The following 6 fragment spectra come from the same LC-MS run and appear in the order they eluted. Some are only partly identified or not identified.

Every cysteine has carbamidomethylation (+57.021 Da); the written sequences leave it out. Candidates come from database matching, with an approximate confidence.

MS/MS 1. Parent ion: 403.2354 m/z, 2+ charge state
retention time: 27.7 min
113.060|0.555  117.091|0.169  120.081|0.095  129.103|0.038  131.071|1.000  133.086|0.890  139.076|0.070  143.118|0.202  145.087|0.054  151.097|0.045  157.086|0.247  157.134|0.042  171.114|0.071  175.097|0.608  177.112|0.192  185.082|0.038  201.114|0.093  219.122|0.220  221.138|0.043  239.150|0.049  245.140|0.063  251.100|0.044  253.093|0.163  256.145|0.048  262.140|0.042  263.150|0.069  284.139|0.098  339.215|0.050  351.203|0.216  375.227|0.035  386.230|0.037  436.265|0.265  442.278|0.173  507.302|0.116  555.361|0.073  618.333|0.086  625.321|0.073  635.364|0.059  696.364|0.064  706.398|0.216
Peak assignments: a2 = 143.12, b2 = 171.11, y2 = 339.22, y3 = 436.27, y4 = 507.30, y5-NH3 = 618.33, y5 = 635.36, y6 = 706.40
Top candidate: VAQAPWK[+6.0201] - 99%
Theoretical neutral mass: 804.4590 Da
Mass error: -3.4 ppm
Measured neutral mass: 804.456 Da

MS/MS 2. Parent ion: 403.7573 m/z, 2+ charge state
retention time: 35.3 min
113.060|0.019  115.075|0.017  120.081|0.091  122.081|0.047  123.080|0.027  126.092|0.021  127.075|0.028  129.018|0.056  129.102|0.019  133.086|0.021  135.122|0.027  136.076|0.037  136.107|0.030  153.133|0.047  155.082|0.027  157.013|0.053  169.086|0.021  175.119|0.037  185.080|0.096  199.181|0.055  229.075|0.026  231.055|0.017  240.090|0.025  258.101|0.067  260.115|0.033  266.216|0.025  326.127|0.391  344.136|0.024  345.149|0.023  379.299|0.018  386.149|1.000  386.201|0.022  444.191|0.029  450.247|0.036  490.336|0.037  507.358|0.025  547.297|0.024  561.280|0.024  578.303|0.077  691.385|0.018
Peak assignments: y1-H2O = 135.12, y1-NH3 = 136.11, y1 = 153.13, y2 = 266.22, y3 = 379.30, y4-NH3 = 490.34, y4 = 507.36
Top candidate: EAVQLLK[+6.0201] - 80%
Measured neutral mass: 805.500 Da

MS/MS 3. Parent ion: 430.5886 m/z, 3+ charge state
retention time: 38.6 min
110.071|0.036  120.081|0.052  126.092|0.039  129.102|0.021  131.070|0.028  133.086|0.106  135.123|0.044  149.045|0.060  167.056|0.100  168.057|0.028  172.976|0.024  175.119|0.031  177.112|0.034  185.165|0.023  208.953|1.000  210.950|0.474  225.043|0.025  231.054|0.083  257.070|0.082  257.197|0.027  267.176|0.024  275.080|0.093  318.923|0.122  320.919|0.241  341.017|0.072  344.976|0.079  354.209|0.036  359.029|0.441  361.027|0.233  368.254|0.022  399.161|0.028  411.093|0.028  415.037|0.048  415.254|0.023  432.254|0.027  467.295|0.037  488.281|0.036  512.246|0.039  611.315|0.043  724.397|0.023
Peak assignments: immonium H = 110.07, y1-H2O = 135.12, y2 = 267.18, y3 = 354.21, b4 = 399.16, y4 = 467.30, b5 = 512.25, b6 = 611.32, b7 = 724.40
Top candidate: SSSHIVLVISNK[+6.0201] - 90%
Theoretical neutral mass: 1288.7446 Da
Mass error: -0.5 ppm
Measured neutral mass: 1288.744 Da

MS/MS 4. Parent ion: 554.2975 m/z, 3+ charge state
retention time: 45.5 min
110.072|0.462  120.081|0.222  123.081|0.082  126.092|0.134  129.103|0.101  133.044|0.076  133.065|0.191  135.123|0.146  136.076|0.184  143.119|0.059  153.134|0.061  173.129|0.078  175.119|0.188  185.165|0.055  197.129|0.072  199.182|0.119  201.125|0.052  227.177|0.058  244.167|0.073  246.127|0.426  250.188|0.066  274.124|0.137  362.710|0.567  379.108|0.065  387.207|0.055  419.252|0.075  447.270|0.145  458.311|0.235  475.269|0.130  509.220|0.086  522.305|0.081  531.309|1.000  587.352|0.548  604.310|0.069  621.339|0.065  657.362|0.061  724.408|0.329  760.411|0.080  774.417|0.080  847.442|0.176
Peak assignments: immonium H = 110.07, a1 = 133.04, y1-H2O = 135.12, y1 = 153.13, a2 = 246.13, y2 = 250.19, b2 = 274.12, b3 = 387.21, y7 = 760.41, y8 = 847.44
Top candidate: CILLSNLSNTSHAPK[+6.0201] - 85%
Theoretical neutral mass: 1659.8710 Da
Mass error: -0.2 ppm
Measured neutral mass: 1659.871 Da

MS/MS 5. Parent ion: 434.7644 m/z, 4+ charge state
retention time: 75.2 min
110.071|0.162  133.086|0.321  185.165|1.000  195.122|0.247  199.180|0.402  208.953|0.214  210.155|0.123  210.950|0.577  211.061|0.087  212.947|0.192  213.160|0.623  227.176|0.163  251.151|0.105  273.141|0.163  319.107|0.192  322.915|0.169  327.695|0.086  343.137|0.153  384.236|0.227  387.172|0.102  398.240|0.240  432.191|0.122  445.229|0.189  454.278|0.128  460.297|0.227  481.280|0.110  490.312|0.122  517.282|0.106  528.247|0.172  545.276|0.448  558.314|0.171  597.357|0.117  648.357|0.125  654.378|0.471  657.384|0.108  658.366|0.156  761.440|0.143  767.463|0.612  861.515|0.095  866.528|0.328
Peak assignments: immonium H = 110.07, int. IV-CO = 185.17, a2 = 199.18, y2 = 210.16, int. IV = 213.16, b2 = 227.18, int. HL = 251.15, int. GNM[+15.9949] = 319.11, y6^2 = 327.70, y7^2 = 384.24, b4 = 398.24, int. LGNM[+15.9949] = 432.19, int. LGHH = 445.23, y4 = 460.30, b5-CH4SO = 481.28, y9^2 = 490.31, a5 = 517.28, b5-NH3 = 528.25, b5 = 545.28, y5 = 597.36, y6 = 654.38, b6 = 658.37, y7 = 767.46, y8 = 866.53
Top candidate: LLGNM[+15.9949]IVIVLGHHLGK[+6.0201] - 99%
Theoretical neutral mass: 1735.0274 Da
Mass error: +0.6 ppm
Measured neutral mass: 1735.028 Da

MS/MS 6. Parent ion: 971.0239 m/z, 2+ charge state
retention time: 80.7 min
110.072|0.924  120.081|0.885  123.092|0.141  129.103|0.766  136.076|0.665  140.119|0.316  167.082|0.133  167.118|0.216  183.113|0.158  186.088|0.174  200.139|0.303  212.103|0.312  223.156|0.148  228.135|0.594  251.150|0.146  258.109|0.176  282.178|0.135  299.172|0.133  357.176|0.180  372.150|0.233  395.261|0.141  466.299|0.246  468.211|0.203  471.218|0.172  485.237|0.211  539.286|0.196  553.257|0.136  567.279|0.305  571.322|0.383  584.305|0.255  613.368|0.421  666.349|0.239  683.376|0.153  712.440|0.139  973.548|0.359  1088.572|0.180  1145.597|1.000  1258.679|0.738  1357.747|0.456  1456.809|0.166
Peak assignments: immonium F = 120.08, int. NA = 186.09, a2 = 200.14, b2 = 228.14, int. AGE = 258.11, y2 = 282.18, b3 = 299.17, int. AGEV = 357.18, int. NAGE = 372.15, y3 = 395.26, y4 = 466.30, b5-NH3 = 468.21, b5 = 485.24, b6-NH3 = 567.28, b6 = 584.31, y5 = 613.37, b7-NH3 = 666.35, b7 = 683.38, y6 = 712.44, y9 = 973.55, y10 = 1088.57, y11 = 1145.60, y12 = 1258.68, y13 = 1357.75, y14 = 1456.81
Top candidate: LNAGEVVIGDGGFVFALEK[+6.0201] - 99%
Theoretical neutral mass: 1940.0351 Da
Mass error: -0.9 ppm
Measured neutral mass: 1940.033 Da

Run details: The analysed material came from Mus musculus. Liver extracts in 8 M urea with inhibitors, mixed with heavy SILAC reference, reduced, alkylated, LysC/trypsin digested, HLB desalted; anti-malonyl-lysine immunoaffinity enrichment; nanoLC C18 90-min gradient on Orbitrap Exploris 480. Sample details: material: liver; genotype: Acsf3 knockdown (sh-Acsf3); time: 21 hour; extract: anti-malonyl-lysine antibody enrichment; spike-in: heavy SILAC liver reference mix. Protease: trypsin. The measurements used Orbitrap Exploris 480 as the mass spectrometer and HCD for fragmentation.